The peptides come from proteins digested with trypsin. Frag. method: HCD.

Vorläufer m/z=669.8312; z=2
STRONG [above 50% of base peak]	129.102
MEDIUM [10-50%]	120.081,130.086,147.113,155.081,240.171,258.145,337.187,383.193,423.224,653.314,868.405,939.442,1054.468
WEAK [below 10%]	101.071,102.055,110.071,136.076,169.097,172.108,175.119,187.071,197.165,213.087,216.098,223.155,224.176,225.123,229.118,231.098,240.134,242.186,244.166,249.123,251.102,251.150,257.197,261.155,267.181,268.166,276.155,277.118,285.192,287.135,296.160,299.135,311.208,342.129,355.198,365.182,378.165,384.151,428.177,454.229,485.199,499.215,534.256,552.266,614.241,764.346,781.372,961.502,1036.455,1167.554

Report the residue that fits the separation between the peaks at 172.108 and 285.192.
The gap amounts to 113.084; the matching residue is leucine or isoleucine (L/I) at residue mass 113.084.

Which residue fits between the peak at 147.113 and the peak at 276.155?
For a gap of 129.042, the match is glutamate (E), with residue mass 129.043.

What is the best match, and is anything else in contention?
[Carbamyl]-KIDASQTEFEK
How sure: 0.99

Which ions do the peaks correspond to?
147.113 y1, 276.155 y2, 423.224 y3, 552.266 y4, 653.314 y5, 781.372 y6, 868.405 y7, 939.442 y8, 1054.468 y9, 1167.554 y10, 172.108 b1, 285.192 b2, 129.102 y1-H2O, 130.086 y1-NH3, 258.145 y2-H2O, 534.256 y4-H2O, 764.346 y6-NH3, 1036.455 y9-H2O, 267.181 b2-H2O, 268.166 b2-NH3, 383.193 b3-NH3, 454.229 b4-NH3, 257.197 a2, 187.071 int(DA), 213.087 int(TE-H2O), 216.098 int(SQ), 229.118 int(ID), 231.098 int(TE), 249.123 int(EF-CO), 277.118 int(EF), 287.135 int(ASQ), 378.165 int(TEF), 101.071 imm. Q, 102.055 imm. E, 120.081 imm. F

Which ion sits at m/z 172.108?
At m/z 172.108: b1, corresponding to the first residue (K), charge 1+.

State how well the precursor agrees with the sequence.
Calculated m/z 669.8304 implies an error of +1.1 ppm.

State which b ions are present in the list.
b1 and b2.

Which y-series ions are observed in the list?
y1, y2, y3, y4, y5, y6, y7, y8, y9 and y10.